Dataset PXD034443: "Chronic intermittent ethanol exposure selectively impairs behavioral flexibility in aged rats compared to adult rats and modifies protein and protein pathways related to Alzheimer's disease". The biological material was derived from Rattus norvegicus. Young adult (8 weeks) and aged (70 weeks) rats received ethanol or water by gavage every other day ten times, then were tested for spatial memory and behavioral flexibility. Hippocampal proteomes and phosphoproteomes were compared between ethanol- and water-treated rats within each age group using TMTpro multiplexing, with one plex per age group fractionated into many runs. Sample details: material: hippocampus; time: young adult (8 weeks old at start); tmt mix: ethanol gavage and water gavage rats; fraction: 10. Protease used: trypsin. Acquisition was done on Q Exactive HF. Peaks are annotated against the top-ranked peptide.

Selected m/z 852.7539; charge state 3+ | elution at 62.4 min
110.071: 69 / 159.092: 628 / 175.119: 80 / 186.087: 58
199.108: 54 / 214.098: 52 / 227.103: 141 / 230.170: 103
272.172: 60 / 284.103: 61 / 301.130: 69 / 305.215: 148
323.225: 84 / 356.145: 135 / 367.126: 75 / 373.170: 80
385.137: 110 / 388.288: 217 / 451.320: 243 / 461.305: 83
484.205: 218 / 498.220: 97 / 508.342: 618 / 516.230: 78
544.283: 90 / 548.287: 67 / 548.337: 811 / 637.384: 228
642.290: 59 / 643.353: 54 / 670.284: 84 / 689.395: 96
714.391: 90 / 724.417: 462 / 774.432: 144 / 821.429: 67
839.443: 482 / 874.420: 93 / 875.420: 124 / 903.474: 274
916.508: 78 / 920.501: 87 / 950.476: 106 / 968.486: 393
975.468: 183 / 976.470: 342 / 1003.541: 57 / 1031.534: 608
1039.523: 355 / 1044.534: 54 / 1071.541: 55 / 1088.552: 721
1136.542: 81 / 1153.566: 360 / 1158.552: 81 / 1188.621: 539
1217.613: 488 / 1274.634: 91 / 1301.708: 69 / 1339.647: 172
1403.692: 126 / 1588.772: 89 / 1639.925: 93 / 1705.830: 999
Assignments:
* 159.092 = W immonium
* 186.087 = internal NA
* 199.108 = internal PE-28
* 227.103 = internal PE
* 301.130 = internal WN
* 305.215 = tag ion
* 356.145 = internal PEE
* 451.320 = y1
* 484.205 = internal PEEQ
* 508.342 = y2
* 548.337 = b2
* 637.384 = y3
* 670.284 = internal PEEQW
* 724.417 = y4
* 774.432 = b4
* 821.429 = y5-18
* 839.443 = y5
* 903.474 = b5
* 950.476 = y6-18
* 968.486 = y6
* 1003.541 = a6
* 1031.534 = b6
* 1039.523 = y7
* 1136.542 = y8-17
* 1153.566 = y8
* 1217.613 = b7
* 1339.647 = y9
* 1403.692 = b8
* 1588.772 = b10
Possible identities:
- DK[TMTpro]PEEQWWNAEDSEGK[TMTpro], probability 98%
Monoisotopic mass: 2555.2425 Da | Mass error: -1.0 ppm | Backbone bonds with an ion: 13 of 15 | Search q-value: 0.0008 | Protein match: Adapter molecule crk (Crk, Q63768) | Protein's organism: Rattus norvegicus | Order not fixed by the main ion series: D1-K2, P3-E4